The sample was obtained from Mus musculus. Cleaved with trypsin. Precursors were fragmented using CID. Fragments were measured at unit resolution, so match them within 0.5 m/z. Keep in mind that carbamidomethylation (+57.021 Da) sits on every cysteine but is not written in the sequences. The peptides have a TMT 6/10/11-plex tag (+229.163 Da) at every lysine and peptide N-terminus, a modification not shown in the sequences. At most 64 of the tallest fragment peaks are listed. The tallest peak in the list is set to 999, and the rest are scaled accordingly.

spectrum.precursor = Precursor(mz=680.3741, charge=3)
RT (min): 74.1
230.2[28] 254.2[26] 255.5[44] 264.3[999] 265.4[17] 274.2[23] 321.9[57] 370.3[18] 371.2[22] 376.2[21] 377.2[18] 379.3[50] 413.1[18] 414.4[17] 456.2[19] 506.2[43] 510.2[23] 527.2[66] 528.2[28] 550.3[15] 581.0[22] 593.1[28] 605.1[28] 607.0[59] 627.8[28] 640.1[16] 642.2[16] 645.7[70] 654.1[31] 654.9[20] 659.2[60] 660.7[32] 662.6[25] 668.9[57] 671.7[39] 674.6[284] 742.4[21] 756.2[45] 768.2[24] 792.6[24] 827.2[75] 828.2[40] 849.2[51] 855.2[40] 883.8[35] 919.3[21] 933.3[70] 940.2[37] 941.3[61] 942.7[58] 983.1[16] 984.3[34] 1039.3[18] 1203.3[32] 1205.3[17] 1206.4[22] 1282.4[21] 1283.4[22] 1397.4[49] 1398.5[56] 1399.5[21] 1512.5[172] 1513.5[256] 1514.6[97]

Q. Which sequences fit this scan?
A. {"ILANGEIVQDDDPRVR": 0.99}

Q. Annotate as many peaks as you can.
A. [(264.3, "y4++ or b3++"), (642.2, "y5"), (674.6, "precursor-H2O+++"), (827.2, "b6"), (828.2, "b6 13C"), (855.2, "y7-NH3"), (940.2, "b7"), (1282.4, "b10"), (1397.4, "b11"), (1398.5, "y12"), (1399.5, "y12 13C"), (1512.5, "y13 or b12")]

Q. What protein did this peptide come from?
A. Protein FAM241B (Fam241b, Q9D882), residues 4 to 19.

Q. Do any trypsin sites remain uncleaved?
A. 1, after R14.

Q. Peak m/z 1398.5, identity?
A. The annotation at m/z 1398.5 is y12, which stands for the last 12 residues (GEIVQDDDPRVR), charge 1+.